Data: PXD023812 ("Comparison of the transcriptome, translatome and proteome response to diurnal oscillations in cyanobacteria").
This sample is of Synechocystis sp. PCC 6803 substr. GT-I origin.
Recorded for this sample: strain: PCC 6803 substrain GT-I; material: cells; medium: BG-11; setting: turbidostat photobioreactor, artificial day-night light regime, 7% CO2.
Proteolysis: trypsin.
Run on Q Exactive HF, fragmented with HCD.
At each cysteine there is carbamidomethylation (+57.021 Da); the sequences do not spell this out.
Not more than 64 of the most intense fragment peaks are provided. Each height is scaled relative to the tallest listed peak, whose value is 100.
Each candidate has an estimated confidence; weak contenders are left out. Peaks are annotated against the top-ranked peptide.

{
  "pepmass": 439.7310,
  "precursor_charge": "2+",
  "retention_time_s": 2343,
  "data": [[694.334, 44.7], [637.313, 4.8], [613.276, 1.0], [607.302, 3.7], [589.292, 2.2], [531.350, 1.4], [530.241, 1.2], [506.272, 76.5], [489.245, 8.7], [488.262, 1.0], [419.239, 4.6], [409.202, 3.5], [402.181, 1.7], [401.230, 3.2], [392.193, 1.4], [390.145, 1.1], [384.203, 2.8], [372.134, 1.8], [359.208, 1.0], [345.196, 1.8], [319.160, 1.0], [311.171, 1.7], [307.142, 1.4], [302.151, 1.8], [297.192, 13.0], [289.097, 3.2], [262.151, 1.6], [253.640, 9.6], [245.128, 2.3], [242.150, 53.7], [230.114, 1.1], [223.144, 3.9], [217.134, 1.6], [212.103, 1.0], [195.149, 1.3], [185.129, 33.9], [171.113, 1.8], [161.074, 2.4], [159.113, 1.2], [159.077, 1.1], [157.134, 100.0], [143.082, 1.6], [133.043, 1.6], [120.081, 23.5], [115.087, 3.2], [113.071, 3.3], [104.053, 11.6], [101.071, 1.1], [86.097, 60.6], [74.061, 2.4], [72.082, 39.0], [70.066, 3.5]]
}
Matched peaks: 262.151 is y2+; 506.272 is y4+; 253.640 is y4++; 637.313 is y5+; 319.160 is y5++; 694.334 is y6+; 185.129 is b2+; 242.150 is b3+; 245.128 is y2-NH3+; 392.193 is y3-NH3+; 488.262 is y4-H2O+; 489.245 is y4-NH3+; 157.134 is a2+; 171.113 is int. LG; 302.151 is int. LGM; 401.230 is int. PFR; 70.066 is Imm-P; 86.097 is Imm-L/I; 104.053 is Imm-M; 120.081 is Imm-F
Best candidate: ALGMPFRS (confidence 99%)
Modifications: none
Molecular formula: C39H63N11O10S
Calculated mass: 877.4480 Da
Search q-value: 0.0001
Species: Synechocystis sp.
Measured neutral mass: 877.447 Da
Stretches of unproven order: A1-L2, P5-F6, R7-S8